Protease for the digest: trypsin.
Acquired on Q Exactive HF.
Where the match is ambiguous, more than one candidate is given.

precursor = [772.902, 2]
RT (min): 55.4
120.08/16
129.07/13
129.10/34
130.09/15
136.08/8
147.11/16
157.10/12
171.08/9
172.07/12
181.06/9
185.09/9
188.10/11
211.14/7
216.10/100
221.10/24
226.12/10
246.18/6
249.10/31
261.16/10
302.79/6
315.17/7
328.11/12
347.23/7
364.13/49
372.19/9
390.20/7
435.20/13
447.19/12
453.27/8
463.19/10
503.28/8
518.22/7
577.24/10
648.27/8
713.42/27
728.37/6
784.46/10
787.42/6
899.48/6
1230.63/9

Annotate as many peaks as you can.
147.11 = y1, 261.16 = y2, 390.20 = y3, 503.28 = y4, 713.42 = y6, 784.46 = y7, 899.48 = y8, 1230.63 = y11, 216.10 = b2, 315.17 = b3, 129.10 = y1-H2O, 130.09 = y1-NH3, 372.19 = y3-H2O, 188.10 = a2, 157.10 = internal PS-CO, 185.09 = internal PS, 211.14 = internal PL, 447.19 = internal PSFD, 453.27 = internal PLLE, 518.22 = internal PSFDA, 120.08 = F immonium

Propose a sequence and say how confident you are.
TNVPSFDAPLLENK - almost certain, 99%

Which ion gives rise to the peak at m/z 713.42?
Ion y6 is the peak at m/z 713.42: the last 6 residues (PLLENK), charge 1+.

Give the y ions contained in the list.
y1, y2, y3, y4, y6, y7, y8 and y11.